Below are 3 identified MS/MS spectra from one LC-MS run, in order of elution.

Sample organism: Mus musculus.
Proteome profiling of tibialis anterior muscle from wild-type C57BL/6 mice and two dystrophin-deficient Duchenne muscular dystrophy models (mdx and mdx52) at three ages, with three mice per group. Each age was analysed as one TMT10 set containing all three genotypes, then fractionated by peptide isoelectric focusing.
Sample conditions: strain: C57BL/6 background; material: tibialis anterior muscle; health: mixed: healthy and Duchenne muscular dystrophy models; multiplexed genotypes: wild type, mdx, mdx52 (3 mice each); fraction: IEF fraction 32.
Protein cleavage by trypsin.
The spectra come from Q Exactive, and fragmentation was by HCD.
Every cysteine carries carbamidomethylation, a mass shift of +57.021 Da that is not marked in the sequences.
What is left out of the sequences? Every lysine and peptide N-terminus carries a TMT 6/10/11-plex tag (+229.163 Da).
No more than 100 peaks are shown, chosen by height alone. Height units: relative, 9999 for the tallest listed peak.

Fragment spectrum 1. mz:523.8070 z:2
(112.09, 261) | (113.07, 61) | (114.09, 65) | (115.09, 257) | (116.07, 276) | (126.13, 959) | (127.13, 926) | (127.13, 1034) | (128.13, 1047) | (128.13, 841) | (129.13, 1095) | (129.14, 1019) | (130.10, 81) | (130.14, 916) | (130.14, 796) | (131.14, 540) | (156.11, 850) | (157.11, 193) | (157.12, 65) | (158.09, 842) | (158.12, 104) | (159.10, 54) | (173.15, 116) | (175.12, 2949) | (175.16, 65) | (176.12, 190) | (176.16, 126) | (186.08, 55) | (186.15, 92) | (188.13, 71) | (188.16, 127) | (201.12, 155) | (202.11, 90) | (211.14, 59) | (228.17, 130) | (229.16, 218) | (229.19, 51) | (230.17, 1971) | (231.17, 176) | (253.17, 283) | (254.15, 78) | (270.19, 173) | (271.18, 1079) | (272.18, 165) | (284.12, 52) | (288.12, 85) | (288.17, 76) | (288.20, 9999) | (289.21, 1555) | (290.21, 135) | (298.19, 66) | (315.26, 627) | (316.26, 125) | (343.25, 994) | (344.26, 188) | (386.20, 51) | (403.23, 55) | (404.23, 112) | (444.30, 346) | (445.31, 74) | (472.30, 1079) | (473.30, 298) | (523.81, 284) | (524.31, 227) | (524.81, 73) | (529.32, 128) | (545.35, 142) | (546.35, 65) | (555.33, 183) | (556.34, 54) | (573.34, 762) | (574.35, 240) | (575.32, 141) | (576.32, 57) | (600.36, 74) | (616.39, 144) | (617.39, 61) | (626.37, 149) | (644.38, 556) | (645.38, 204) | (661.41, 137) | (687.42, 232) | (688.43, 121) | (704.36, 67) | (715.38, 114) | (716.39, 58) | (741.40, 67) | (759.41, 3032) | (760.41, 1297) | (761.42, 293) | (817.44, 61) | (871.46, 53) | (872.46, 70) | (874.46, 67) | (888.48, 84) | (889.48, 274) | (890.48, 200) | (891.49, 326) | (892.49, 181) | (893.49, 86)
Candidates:
- LETADLR, very strong, 99%
What each peak is:
112.09: immonium R-NH3
126.13: reporter ion
127.13: reporter ion
127.13: reporter ion
128.13: reporter ion
128.13: reporter ion
129.13: reporter ion
129.14: reporter ion
130.14: reporter ion
130.14: reporter ion
131.14: reporter ion
157.11: y1-H2O
158.09: y1-NH3
159.10: y1-NH3 isotope
175.12: y1
176.12: y1 isotope
230.17: tag ion
231.17: tag ion isotope
270.19: y2-H2O
271.18: y2-NH3
272.18: y2-NH3 isotope
288.12: int(TAD)
288.20: y2
289.21: y2 isotope
290.21: y2 2nd isotope
315.26: a1
316.26: a1 isotope
343.25: b1
344.26: b1 isotope
386.20: y3-NH3
403.23: y3
444.30: a2
445.31: a2 isotope
472.30: b2
473.30: b2 isotope
523.81: precursor++
524.31: precursor++ isotope
524.81: precursor++ 2nd isotope
545.35: a3
546.35: a3 isotope
555.33: b3-H2O
556.34: b3-H2O isotope
573.34: b3
574.35: b3 isotope
575.32: y5
576.32: y5 isotope
616.39: a4
617.39: a4 isotope
626.37: b4-H2O
644.38: b4
645.38: b4 isotope
704.36: y6
741.40: b5-H2O
759.41: b5
760.41: b5 isotope
761.42: b5 2nd isotope

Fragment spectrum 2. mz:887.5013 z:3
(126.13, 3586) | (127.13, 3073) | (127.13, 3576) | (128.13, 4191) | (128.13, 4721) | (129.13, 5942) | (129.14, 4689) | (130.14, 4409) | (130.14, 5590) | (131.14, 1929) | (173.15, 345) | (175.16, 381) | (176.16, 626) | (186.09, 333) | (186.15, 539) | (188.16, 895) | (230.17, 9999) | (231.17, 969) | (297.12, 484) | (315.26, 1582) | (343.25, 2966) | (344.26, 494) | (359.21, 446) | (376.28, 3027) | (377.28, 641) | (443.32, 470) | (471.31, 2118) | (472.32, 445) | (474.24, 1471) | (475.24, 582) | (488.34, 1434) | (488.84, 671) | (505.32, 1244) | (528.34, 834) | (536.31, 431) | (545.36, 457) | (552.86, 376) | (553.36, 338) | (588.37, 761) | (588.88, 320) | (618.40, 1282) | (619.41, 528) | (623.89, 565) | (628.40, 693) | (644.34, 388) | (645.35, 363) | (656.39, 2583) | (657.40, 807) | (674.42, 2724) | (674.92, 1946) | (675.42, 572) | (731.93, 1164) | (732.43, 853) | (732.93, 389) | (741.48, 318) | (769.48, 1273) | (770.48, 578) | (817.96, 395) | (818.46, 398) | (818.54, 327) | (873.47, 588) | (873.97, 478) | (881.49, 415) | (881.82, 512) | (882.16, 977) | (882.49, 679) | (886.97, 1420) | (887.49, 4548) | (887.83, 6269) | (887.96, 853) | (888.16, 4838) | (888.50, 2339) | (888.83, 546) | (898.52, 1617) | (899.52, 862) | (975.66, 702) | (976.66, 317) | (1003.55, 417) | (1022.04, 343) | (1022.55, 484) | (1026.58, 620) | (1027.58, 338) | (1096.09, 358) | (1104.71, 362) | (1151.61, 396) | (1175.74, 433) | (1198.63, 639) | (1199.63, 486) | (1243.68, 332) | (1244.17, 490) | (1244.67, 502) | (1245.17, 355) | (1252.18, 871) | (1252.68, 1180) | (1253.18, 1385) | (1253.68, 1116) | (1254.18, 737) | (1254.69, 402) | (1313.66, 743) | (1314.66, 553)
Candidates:
- LQGQLEQGDDTAAEKLEK, very strong, 99%
What each peak is:
126.13: reporter ion
127.13: reporter ion
127.13: reporter ion
128.13: reporter ion
128.13: reporter ion
129.13: reporter ion
129.14: reporter ion
130.14: reporter ion
130.14: reporter ion
131.14: reporter ion
186.09: int(QG)
230.17: tag ion
231.17: tag ion isotope
315.26: a1
343.25: b1
344.26: b1 isotope
376.28: y1
377.28: y1 isotope
443.32: a2
471.31: b2
472.32: b2 isotope
488.34: y4++
488.84: y4++ isotope
505.32: y2
528.34: b3
552.86: y5++
553.36: y5++ isotope
588.37: y6++
588.88: y6++ isotope
618.40: y3
619.41: y3 isotope
623.89: y7++
628.40: a4
656.39: b4
657.40: b4 isotope
674.42: y8++
674.92: y8++ isotope
675.42: y8++ 2nd isotope
731.93: y9++
732.43: y9++ isotope
732.93: y9++ 2nd isotope
741.48: a5
769.48: b5
770.48: b5 isotope
817.96: y11++
818.46: y11++ isotope
873.47: y12-NH3++
873.97: y12-NH3++ isotope
881.49: precursor-H2O+++
881.82: precursor-H2O+++ isotope
882.16: precursor-H2O+++ 2nd isotope
882.49: precursor-H2O+++ 3rd isotope
887.49: precursor+++
887.83: precursor+++ isotope
888.16: precursor+++ 2nd isotope
888.50: precursor+++ 3rd isotope
898.52: b6
899.52: b6 isotope
975.66: y4
976.66: y4 isotope
1022.04: b15++
1022.55: b15++ isotope
1026.58: b7
1027.58: b7 isotope
1104.71: y5
1175.74: y6
1198.63: b9
1199.63: b9 isotope
1313.66: b10
1314.66: b10 isotope

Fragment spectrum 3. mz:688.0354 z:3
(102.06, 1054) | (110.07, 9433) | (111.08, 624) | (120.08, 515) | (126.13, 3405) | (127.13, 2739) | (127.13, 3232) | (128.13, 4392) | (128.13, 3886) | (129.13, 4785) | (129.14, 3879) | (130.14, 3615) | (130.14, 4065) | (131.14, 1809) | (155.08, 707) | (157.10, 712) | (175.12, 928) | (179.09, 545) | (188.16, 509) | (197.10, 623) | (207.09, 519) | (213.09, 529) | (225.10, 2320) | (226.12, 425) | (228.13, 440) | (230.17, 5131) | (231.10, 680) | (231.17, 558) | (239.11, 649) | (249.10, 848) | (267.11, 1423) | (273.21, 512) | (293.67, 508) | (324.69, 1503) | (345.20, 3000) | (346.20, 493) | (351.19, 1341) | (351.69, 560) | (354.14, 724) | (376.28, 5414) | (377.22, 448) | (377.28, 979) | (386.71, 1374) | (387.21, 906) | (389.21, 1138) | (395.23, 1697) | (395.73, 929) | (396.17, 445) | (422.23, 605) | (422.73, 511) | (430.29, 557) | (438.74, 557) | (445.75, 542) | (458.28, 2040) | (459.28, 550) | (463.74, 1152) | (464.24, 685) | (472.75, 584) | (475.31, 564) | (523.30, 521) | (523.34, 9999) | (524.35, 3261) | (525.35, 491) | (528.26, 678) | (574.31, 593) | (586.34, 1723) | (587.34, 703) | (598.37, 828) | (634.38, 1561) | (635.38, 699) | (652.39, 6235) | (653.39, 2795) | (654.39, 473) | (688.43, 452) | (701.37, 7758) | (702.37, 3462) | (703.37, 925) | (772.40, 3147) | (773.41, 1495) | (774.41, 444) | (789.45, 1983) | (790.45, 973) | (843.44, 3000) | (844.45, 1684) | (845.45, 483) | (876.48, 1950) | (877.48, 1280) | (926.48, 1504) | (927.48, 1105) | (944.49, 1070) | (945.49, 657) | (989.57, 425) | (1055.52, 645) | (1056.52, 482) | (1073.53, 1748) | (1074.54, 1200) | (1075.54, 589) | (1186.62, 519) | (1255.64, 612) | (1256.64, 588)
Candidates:
- DLQDAATELSHEFK, very strong, 99%
What each peak is:
102.06: immonium E
110.07: immonium H
111.08: immonium H isotope
120.08: immonium F
126.13: reporter ion
127.13: reporter ion
127.13: reporter ion
128.13: reporter ion
128.13: reporter ion
129.13: reporter ion
129.14: reporter ion
130.14: reporter ion
130.14: reporter ion
131.14: reporter ion
197.10: int(SH-CO)
207.09: int(SH-H2O)
213.09: int(TE-H2O)
225.10: int(SH)
230.17: tag ion
231.10: int(TE)
231.17: tag ion isotope
239.11: int(HE-CO)
249.10: int(HE-H2O)
267.11: int(HE)
345.20: b1
346.20: b1 isotope
354.14: int(SHE)
376.28: y1
377.28: y1 isotope
395.23: y4++
395.73: y4++ isotope
430.29: a2
438.74: y5++
458.28: b2
459.28: b2 isotope
523.34: y2
524.35: y2 isotope
525.35: y2 2nd isotope
586.34: b3
587.34: b3 isotope
634.38: y3-H2O
635.38: y3-H2O isotope
652.39: y3
653.39: y3 isotope
654.39: y3 2nd isotope
701.37: b4
702.37: b4 isotope
703.37: b4 2nd isotope
772.40: b5
773.41: b5 isotope
774.41: b5 2nd isotope
789.45: y4
790.45: y4 isotope
843.44: b6
844.45: b6 isotope
845.45: b6 2nd isotope
876.48: y5
877.48: y5 isotope
926.48: b7-H2O
927.48: b7-H2O isotope
944.49: b7
945.49: b7 isotope
989.57: y6
1055.52: b8-H2O
1056.52: b8-H2O isotope
1073.53: b8
1074.54: b8 isotope
1075.54: b8 2nd isotope
1186.62: b9
1255.64: b10-H2O
1256.64: b10-H2O isotope